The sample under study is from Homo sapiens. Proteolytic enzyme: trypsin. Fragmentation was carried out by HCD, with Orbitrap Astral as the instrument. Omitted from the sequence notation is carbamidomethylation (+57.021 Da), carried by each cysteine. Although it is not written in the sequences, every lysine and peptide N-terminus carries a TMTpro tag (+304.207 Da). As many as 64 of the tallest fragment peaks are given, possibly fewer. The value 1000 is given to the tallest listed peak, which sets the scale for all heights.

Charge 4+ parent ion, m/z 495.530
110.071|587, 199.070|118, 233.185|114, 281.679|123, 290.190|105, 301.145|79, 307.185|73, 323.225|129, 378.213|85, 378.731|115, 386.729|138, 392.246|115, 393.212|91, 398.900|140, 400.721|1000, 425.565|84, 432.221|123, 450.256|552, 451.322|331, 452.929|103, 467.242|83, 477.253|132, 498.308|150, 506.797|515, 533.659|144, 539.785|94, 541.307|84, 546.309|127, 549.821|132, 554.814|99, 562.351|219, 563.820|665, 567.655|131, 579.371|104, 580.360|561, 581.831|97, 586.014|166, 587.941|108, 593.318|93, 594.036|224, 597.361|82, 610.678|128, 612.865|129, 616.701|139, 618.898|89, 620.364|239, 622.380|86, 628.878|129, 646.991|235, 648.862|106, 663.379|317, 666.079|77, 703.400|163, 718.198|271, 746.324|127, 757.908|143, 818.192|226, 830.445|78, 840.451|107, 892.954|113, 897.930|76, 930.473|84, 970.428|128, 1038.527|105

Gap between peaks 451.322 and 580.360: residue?
The step is 129.038; glutamate (E) has residue mass 129.043 and matches it.

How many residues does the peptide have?
The peptide has 11 residues.

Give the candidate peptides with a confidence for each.
MLNHVLNICEK [0.99]

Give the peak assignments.
400.721,b4²⁺
563.820,b7²⁺
110.071,imm H
580.360,y2
450.256,b5²⁺
506.797,b6²⁺
451.322,y1
663.379,b3
620.364,b8²⁺
562.351,y2-H2O
281.679,y2-H2O²⁺
554.814,b7-H2O²⁺

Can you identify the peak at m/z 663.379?
Ion b3 is the peak at m/z 663.379: the first 3 residues (MLN), charge 1+.

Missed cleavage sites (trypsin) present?
Zero.